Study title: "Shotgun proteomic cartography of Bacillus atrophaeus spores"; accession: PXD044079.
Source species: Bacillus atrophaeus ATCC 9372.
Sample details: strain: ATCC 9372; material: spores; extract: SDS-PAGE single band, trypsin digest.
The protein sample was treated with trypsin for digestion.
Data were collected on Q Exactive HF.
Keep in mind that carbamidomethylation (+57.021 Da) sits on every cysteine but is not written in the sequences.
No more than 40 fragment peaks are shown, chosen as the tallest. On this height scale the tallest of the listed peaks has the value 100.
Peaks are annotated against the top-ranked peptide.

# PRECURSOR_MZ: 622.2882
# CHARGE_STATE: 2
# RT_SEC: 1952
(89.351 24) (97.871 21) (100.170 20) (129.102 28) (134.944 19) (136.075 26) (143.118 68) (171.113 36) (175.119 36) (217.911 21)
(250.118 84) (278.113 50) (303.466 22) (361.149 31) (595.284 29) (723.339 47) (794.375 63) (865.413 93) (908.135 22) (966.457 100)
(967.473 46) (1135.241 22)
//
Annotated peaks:
175.119  y1
595.284  y4
723.339  y5
794.375  y6
865.413  y7
966.457  y8
278.113  b2
361.149  b3-H2O
250.118  a2
136.075  imm Y
Candidate: NYTAAQEQYR (99%)
Modified residues: none | Explained intensity: 61% | Bond coverage: 6 of 9 | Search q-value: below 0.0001 | From protein: Response regulator aspartate phosphatase (BATR1942_03855, A0ABM5LVQ4) | Protein positions: 274-283 | Residues whose order the peaks leave open: N1-Y2, E7-Y9